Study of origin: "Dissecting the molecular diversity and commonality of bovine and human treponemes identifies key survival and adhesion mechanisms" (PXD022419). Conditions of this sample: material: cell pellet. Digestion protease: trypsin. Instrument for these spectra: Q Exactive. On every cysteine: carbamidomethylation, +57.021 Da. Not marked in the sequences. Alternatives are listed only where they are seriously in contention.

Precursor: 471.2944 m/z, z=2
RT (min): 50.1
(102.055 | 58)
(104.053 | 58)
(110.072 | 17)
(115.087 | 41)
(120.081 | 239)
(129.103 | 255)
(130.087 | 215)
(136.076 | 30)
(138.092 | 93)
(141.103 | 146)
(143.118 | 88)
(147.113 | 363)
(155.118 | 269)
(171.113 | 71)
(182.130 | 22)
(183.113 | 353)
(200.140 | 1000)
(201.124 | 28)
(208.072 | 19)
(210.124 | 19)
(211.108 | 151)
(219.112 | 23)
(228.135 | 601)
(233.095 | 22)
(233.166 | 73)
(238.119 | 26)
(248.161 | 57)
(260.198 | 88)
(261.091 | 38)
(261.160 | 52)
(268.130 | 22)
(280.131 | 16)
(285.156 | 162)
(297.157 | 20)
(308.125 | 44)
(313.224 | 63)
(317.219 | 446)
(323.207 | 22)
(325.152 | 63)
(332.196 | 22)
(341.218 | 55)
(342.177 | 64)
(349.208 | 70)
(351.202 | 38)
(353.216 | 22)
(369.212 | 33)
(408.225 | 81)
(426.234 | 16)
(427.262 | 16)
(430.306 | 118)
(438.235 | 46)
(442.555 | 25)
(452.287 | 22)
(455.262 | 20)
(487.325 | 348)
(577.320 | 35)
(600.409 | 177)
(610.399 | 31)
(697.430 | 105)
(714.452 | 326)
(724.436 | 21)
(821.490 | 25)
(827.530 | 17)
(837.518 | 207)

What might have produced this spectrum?
NINLLINK (0.99)

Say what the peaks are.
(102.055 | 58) [?]
(104.053 | 58) [?]
(110.072 | 17) [?]
(115.087 | 41) [?]
(120.081 | 239) [?]
(129.103 | 255) [y1-H2O]
(130.087 | 215) [y1-NH3]
(136.076 | 30) [?]
(138.092 | 93) [?]
(141.103 | 146) [?]
(143.118 | 88) [?]
(147.113 | 363) [y1]
(155.118 | 269) [?]
(171.113 | 71) [?]
(182.130 | 22) [?]
(183.113 | 353) [?]
(200.140 | 1000) [a2]
(201.124 | 28) [?]
(208.072 | 19) [?]
(210.124 | 19) [b2-H2O]
(211.108 | 151) [b2-NH3]
(219.112 | 23) [?]
(228.135 | 601) [b2]
(233.095 | 22) [?]
(233.166 | 73) [?]
(238.119 | 26) [?]
(248.161 | 57) [?]
(260.198 | 88) [?]
(261.091 | 38) [?]
(261.160 | 52) [?]
(268.130 | 22) [?]
(280.131 | 16) [?]
(285.156 | 162) [?]
(297.157 | 20) [?]
(308.125 | 44) [?]
(313.224 | 63) [?]
(317.219 | 446) [?]
(323.207 | 22) [?]
(325.152 | 63) [b3-NH3]
(332.196 | 22) [?]
(341.218 | 55) [INL internal]
(342.177 | 64) [b3]
(349.208 | 70) [?]
(351.202 | 38) [?]
(353.216 | 22) [?]
(369.212 | 33) [?]
(408.225 | 81) [?]
(426.234 | 16) [?]
(427.262 | 16) [?]
(430.306 | 118) [?]
(438.235 | 46) [b4-NH3]
(442.555 | 25) [?]
(452.287 | 22) [?]
(455.262 | 20) [b4]
(487.325 | 348) [y4]
(577.320 | 35) [?]
(600.409 | 177) [y5]
(610.399 | 31) [?]
(697.430 | 105) [y6-NH3]
(714.452 | 326) [y6]
(724.436 | 21) [?]
(821.490 | 25) [?]
(827.530 | 17) [y7]
(837.518 | 207) [?]

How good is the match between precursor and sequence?
Computed m/z 471.2926, giving +3.9 ppm error.

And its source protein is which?
Uncharacterized protein (TPE_0909, S5ZTC9, Treponema pedis), residues 93 to 100.

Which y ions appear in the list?
y1, y4, y5, y6 and y7.